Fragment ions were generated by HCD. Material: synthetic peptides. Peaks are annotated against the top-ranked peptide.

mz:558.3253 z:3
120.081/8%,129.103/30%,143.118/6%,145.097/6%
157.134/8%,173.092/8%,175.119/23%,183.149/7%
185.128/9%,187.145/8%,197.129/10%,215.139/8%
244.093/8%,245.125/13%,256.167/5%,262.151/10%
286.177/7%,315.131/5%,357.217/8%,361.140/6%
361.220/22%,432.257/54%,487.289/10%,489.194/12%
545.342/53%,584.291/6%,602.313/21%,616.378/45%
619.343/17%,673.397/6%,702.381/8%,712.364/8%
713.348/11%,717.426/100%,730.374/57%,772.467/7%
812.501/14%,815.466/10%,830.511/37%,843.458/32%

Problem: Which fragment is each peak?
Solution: 175.119 y1; 262.151 y2; 361.220 y3; 432.257 y4; 545.342 y5; 616.378 y6; 717.426 y7; 830.511 y8; 487.289 b5; 602.313 b6; 730.374 b7; 843.458 b8; 245.125 y2-NH3; 812.501 y8-H2O; 712.364 b7-H2O; 713.348 b7-NH3; 702.381 a7; 815.466 a8; 145.097 int(TA-CO); 157.134 int(AL-CO); 173.092 int(TA); 185.128 int(AL); 187.145 int(LT-CO); 197.129 int(LT-H2O); 215.139 int(LT); 244.093 int(DQ); 256.167 int(ALA); 286.177 int(LTA); 315.131 int(ADQ)

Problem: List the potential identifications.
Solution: KISSADQILTALAVSR (0.99)